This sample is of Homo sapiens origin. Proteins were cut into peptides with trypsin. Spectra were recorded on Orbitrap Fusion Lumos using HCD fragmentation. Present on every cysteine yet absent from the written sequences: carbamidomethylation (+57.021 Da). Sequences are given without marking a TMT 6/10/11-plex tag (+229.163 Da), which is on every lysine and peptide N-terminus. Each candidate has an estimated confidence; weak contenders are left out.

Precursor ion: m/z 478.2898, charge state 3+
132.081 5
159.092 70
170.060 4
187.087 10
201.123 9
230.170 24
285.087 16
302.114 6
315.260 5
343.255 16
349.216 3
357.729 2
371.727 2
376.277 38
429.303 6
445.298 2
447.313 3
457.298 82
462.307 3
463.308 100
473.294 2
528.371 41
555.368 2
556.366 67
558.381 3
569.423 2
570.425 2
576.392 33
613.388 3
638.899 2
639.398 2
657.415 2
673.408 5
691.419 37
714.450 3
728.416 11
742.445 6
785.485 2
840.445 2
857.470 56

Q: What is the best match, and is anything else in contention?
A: LNVWDLSK
Conf.: high

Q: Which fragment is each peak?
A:
- 463.308: y_2
- 457.298: b_2
- 159.092: W immonium
- 556.366: b_3
- 857.470: b_5
- 528.371: a_3
- 376.277: y_1
- 691.419: y_4
- 576.392: y_3
- 230.170: tag ion
- 343.255: b_1
- 201.123: int. LS
- 429.303: a_2
- 742.445: b_4
- 302.114: int. WD
- 673.408: y_4-H2O
- 315.260: a_1
- 558.381: y_3-H2O
- 714.450: a_4
- 445.298: y_2-H2O
- 840.445: b_5-NH3

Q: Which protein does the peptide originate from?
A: Histone-binding protein RBBP4 (RBBP4, Q09028), residues 342 to 349 (other genes whose proteins hold it: 1).

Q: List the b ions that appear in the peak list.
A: b1, b2, b3, b4 and b5.

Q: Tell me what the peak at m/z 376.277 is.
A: The peak at m/z 376.277 is the ion y_1, which here means the last residue (K), charge 1+.

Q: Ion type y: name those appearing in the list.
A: y1, y2, y3 and y4.